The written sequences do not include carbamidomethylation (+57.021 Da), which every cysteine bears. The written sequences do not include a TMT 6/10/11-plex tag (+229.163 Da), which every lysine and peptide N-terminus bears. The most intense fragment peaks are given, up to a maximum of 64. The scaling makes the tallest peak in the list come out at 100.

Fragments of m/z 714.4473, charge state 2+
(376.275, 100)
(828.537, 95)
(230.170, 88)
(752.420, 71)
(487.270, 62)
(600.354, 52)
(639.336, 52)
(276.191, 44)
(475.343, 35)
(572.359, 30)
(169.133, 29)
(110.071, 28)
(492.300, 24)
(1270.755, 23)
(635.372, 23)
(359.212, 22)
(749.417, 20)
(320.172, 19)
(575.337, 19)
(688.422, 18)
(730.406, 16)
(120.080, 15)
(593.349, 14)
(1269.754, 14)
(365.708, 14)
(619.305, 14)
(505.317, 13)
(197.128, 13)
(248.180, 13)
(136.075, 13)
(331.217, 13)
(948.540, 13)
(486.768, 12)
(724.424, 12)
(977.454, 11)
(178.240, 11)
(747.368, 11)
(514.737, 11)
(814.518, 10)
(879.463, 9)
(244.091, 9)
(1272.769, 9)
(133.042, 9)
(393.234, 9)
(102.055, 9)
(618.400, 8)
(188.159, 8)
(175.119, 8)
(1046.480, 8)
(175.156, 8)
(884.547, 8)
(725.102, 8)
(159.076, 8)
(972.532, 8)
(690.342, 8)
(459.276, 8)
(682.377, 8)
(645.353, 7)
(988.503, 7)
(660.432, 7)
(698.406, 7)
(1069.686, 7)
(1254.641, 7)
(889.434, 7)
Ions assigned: y1 at 376.28, y2 at 505.32, y3 at 618.40, y5 at 828.54, y7 at 1069.69, b1 at 359.21, b2 at 487.27, b3 at 600.35, a1 at 331.22, a2 at 459.28, a3 at 572.36, immonium E at 102.06, tag ion at 230.17
Shortlist:
1) EQIPLLEK, probability 99%
PTMs: only the fixed ones; Share of listed intensity explained: 39%; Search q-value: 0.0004; Protein match: Metabolism of cobalamin associated A (MMAA, A0ABI7ZM88); Taxon: Felis catus
Further peaks fit a co-eluting peptide: YVM(ox)LPVADQENCVK [z=3] - y2 at 475.34, b2 at 492.30, y3 at 635.37, b3 at 639.34, y4 at 749.42, b4 at 752.42, b6 at 948.54

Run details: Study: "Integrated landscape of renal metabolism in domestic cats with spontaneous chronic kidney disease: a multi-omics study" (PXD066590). The sample under study is from Felis catus. The study profiles metabolic reprogramming in the kidneys of domestic cats with spontaneous chronic kidney disease, comparing healthy controls, early-stage (IRIS 1/2) and late-stage (IRIS 3/4) CKD. Renal cortex and medulla proteomes were measured with TMT 6-plex multiplexing, with pooled reference channels in every set, alongside serum metabolomics and tissue RNA-seq. Protease used: trypsin. Data acquired on Orbitrap Fusion Lumos.